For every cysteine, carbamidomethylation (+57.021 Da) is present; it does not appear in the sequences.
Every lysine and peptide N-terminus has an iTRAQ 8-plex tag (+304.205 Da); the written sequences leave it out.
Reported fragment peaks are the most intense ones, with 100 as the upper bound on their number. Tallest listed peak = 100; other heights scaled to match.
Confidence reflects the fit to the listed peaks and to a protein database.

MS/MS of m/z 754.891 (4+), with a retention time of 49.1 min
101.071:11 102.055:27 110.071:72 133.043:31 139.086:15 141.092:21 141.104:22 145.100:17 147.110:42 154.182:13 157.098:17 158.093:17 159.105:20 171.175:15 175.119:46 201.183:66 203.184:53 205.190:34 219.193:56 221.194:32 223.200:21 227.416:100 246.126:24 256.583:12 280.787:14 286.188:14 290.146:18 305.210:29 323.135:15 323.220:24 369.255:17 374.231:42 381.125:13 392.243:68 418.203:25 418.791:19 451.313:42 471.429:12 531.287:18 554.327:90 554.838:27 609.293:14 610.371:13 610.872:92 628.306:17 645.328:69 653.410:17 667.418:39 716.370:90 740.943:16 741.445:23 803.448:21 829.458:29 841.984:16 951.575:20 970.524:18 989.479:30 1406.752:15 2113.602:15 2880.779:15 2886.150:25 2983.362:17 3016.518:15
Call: SPAKDLLFSDDTECLANLQDR, probability 0.99
Modified residues: only the fixed ones
Molecular formula: C115[13C]14H210N34[15N]2O44S
Theoretical neutral mass: 3015.5433 Da
Backbone bonds with an ion: 14 of 20
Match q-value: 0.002
Observed mass: 3015.535 Da
Peak identities: imm. Q (101.071), imm. E (102.055), imm. C(cam) (133.043), y1-17 (158.093), y1 (175.119), y2 (290.146), whole tag (305.210), b1 (392.243), y3 (418.203), y4 (531.287), b5^2+ (554.327), b6^2+ (610.872), y5-17 (628.306), y5 (645.328), b7^2+ (667.418), y6 (716.370), b8^2+ (740.943), b8^2+ isotope (741.445), y7 (829.458), b10^2+ (841.984), y8 (989.479)

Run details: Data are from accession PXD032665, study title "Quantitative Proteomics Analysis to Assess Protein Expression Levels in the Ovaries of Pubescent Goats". organism=Capra hircus. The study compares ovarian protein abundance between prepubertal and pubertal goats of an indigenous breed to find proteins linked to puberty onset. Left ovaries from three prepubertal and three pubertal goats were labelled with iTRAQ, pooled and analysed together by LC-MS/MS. The sample: strain: Anhui white goat; material: ovary; itraq mix: prepubertal and pubertal ovaries. The proteins had been digested by trypsin. The data come from Q Exactive HF.